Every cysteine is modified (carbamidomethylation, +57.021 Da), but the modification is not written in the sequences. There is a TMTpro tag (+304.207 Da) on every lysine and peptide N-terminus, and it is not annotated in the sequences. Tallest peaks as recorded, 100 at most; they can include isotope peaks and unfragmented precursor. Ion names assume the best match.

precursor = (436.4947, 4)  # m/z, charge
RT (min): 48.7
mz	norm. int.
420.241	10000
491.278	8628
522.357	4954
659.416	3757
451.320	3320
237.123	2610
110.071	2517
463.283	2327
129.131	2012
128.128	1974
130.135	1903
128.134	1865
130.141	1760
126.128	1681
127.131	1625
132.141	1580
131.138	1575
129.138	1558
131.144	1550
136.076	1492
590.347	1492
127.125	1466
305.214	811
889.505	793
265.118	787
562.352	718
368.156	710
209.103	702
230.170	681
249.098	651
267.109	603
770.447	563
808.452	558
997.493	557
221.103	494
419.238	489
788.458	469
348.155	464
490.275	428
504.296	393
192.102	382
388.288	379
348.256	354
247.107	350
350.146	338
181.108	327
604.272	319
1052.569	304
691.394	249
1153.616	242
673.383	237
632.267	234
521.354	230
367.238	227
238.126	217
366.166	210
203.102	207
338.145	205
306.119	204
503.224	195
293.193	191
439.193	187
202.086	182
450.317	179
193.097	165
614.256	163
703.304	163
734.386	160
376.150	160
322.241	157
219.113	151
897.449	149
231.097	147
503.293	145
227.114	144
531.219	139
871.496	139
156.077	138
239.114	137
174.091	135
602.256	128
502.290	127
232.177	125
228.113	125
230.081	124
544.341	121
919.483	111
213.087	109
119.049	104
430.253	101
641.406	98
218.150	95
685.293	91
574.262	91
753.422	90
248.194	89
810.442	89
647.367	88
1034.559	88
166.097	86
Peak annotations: 451.320 -> y1 +K; 522.357 -> y2 +A; 659.416 -> y3 +H; 788.458 -> y4 +E; 889.505 -> y5 +T; 1052.569 -> y6 +Y; 1153.616 -> y7 +T; 420.241 -> b1 +D; 491.278 -> b2 +A; 590.347 -> b3 +V; 691.394 -> b4 +T; 641.406 -> y3-H2O; 770.447 -> y4-H2O; 871.496 -> y5-H2O; 1034.559 -> y6-H2O; 673.383 -> b4-H2O; 463.283 -> a2; 562.352 -> a3; 181.108 -> internal-HA-CO; 203.102 -> internal-TE-CO; 209.103 -> internal-HA; 213.087 -> internal-TE-H2O; 231.097 -> internal-TE; 237.123 -> internal-TY-CO; 239.114 -> internal-EH-CO; 247.107 -> internal-TY-H2O; 249.098 -> internal-EH-H2O; 265.118 -> internal-TY; 267.109 -> internal-EH; 338.145 -> internal-EHA; 348.155 -> internal-TYT-H2O; 350.146 -> internal-TEH-H2O; 366.166 -> internal-TYT; 368.156 -> internal-TEH; 439.193 -> internal-TEHA; 531.219 -> internal-YTEH; 110.071 -> immonium H; 136.076 -> immonium Y; 305.214 -> intact tag; 126.128 -> reporter ion; 127.125 -> reporter ion; 127.131 -> reporter ion; 128.128 -> reporter ion; 128.134 -> reporter ion; 129.131 -> reporter ion; 129.138 -> reporter ion; 130.135 -> reporter ion; 130.141 -> reporter ion; 131.138 -> reporter ion; 131.144 -> reporter ion; 132.141 -> reporter ion; 238.126 -> internal-TY-CO isotope
Shortlist: {"DAVTYTEHAK": "99%"}
Mods: only the fixed ones | Formula: C65[13C]14H125N15[15N]4O24 | Backbone bonds with an ion: 9 of 9 | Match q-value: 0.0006 | Measured neutral mass: 1741.950 Da

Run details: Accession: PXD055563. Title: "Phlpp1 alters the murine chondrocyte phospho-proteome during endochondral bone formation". Sample organism: Mus musculus. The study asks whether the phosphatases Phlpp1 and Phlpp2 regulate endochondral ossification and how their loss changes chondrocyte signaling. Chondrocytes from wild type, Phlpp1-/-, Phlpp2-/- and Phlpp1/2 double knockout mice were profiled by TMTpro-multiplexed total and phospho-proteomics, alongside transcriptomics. Sample conditions: material: chondrocytes; extract: total protein (unenriched); fraction: 10. The proteins had been digested by trypsin. For these measurements the instrument was Orbitrap Fusion Lumos.